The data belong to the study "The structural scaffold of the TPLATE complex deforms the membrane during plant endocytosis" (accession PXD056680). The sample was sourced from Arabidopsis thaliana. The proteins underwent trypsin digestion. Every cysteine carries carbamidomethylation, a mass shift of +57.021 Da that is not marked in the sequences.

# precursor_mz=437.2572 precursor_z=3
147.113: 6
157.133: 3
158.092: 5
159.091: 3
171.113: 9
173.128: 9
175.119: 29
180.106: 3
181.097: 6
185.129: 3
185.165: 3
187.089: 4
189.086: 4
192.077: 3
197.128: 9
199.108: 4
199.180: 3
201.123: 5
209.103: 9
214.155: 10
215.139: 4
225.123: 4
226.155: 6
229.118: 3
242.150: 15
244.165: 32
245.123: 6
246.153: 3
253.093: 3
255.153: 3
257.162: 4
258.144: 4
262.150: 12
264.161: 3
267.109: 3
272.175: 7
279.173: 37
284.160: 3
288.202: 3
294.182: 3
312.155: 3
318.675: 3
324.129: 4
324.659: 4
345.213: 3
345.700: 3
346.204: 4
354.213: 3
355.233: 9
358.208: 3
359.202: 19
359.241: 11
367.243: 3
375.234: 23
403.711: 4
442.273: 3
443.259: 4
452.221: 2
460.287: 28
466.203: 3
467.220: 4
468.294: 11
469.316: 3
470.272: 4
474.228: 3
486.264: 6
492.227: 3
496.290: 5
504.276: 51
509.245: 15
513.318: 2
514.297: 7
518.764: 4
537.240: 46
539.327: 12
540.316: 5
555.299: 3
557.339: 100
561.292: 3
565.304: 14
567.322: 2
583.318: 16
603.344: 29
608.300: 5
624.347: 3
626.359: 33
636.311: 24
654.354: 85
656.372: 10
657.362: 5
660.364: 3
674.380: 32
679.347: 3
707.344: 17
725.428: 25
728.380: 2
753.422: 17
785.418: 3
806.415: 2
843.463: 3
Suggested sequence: RPIESAVPTLAR - confident, 99%
Modifications: none
Elemental formula: C57H100N18O17
Monoisotopic mass: 1308.7514 Da
Share of listed intensity explained: 43%
Bonds covered: 9 of 11
From protein: Vacuolar-sorting protein BRO1 (BRO1, F4HXZ1)
Protein's organism: Arabidopsis thaliana
Ions assigned:
ion	m/z
y1	175.12
y2	246.15
y3	359.24
y4	460.29
y5	557.34
y5++	279.17
b3	367.24
b4	496.29
b5	583.32
b6	654.35
b7	753.42
y1-NH3	158.09
y4-H2O	442.27
y4-NH3	443.26
y5-H2O	539.33
y5-NH3	540.32
b5-H2O	565.30
b6-H2O++	318.68
a4	468.29
a6	626.36
a7	725.43
int SAV	258.14